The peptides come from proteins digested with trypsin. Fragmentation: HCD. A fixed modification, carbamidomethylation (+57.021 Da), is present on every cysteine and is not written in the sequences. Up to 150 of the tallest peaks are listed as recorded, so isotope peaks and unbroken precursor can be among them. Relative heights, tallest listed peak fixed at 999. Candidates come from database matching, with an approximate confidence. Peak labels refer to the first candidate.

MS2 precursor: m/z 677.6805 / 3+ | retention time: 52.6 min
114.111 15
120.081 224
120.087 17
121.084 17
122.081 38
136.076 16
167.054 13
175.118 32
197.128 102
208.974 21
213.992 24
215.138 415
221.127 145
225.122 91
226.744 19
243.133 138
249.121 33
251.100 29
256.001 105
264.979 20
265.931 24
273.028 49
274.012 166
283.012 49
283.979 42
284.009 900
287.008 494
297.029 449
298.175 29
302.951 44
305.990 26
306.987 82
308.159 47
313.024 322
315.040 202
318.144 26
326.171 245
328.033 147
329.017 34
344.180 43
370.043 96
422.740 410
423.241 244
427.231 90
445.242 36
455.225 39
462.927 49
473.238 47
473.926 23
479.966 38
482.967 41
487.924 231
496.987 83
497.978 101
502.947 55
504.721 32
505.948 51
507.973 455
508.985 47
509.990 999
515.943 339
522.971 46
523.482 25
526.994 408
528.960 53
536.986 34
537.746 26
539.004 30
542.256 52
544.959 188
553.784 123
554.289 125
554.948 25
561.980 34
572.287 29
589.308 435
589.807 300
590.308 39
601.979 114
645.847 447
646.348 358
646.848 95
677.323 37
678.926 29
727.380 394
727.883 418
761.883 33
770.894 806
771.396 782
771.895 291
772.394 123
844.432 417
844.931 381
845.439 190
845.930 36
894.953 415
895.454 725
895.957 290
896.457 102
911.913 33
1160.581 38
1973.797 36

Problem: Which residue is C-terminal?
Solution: R, arginine.

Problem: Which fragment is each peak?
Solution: 175.118 is y1; 422.740 is y9^2; 553.784 is y11^2; 645.847 is y13^2; 727.380 is y14^2; 770.894 is y15^2; 844.432 is y16^2; 894.953 is y17^2; 243.133 is b2; 344.180 is b3; 572.287 is y6-NH3; 1160.581 is y12-NH3; 761.883 is y15-H2O^2; 225.122 is b2-H2O; 326.171 is b3-H2O; 473.238 is b4-H2O; 215.138 is a2; 120.081 is immonium F; 136.076 is immonium Y; 121.084 is immonium F+i; 423.241 is y9^2+i; 554.289 is y11^2+i; 646.348 is y13^2+i; 646.848 is y13^2+2i; 727.883 is y14^2+i; 771.396 is y15^2+i; 771.895 is y15^2+2i; 772.394 is y15^2+3i; 844.931 is y16^2+i; 845.439 is y16^2+2i; 895.454 is y17^2+i; 895.957 is y17^2+2i; 896.457 is y17^2+3i

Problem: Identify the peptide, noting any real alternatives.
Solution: ELTFSYIAFDGVVGSGGRR, 0.99

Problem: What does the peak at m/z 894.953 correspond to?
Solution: m/z 894.953: y17^2, the last 17 residues (TFSYIAFDGVVGSGGRR), charge 2+.

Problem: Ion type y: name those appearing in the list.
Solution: y1, y9, y11, y13, y14, y15, y16 and y17.

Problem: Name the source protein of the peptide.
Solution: Reticulon-2 (RTN2, O75298), residues 61 to 79.

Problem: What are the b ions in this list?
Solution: b2 and b3.